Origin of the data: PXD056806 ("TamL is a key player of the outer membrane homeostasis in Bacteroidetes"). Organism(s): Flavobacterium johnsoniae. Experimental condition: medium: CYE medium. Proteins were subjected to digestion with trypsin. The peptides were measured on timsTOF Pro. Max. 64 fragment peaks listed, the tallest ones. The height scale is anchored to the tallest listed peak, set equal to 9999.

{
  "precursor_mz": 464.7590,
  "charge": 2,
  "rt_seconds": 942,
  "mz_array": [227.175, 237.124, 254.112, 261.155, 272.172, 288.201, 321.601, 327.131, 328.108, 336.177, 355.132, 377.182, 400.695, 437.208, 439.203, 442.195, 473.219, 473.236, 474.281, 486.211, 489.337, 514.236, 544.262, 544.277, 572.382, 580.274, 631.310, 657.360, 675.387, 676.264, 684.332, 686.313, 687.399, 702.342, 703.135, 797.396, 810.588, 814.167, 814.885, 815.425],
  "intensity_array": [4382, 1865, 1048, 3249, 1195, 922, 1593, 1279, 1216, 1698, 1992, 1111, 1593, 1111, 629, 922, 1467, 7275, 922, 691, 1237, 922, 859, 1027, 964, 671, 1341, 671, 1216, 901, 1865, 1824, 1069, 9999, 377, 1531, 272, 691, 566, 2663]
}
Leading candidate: LLASAPDNK
Confidence: very high
Molecular formula: C40H69N11O14
Share of listed intensity explained: 52%
Cleavages seen: 6 of 8
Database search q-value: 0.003
Protein: Iron complex outermembrane recepter protein (SAMN05444388_105210, A0A1M5P2F0)
Residues: 817-825
Species: Flavobacterium johnsoniae
Specificity: one end was not made by the enzyme
Matched peaks:
b2	227.175
y4++	237.124
y2	261.155
int. PDN	327.131
y4	473.236
y5	544.277
y6	631.310
y7-H2O	684.332
y7	702.342
y8	815.425